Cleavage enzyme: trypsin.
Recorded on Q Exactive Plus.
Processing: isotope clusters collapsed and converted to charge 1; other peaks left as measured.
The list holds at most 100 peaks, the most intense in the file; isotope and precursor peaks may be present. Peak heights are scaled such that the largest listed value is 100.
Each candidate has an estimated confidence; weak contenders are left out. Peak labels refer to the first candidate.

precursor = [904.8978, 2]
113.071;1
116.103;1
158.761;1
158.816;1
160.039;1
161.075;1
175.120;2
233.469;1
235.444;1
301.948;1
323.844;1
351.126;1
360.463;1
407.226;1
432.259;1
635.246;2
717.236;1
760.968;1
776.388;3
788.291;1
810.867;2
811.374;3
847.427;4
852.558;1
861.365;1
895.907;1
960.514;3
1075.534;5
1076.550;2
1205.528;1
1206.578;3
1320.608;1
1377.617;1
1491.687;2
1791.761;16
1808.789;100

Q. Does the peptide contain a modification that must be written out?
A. No, none to report.

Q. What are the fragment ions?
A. 175.120: y1+ | 432.259: y3+ | 776.388: y6+ | 847.427: y7+ | 960.514: y8+ | 1075.534: y9+ | 1206.578: y10+ | 1320.608: y11+ | 1491.687: y13+ | 810.867: y14++ | 717.236: b7-NH3+ | 161.075: a2+ | 895.907: p-H2O++ | 1808.789: p+ | 811.374: y14++ 13C

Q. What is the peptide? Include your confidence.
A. GMENGNMDLASQEKER
Chance of being right: 0.99
Could also be: -

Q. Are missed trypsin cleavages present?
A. The enzyme failed to cut after K14, giving a count of 1.

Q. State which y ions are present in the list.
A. y1, y3, y6, y7, y8, y9, y10, y11, y13 and y14.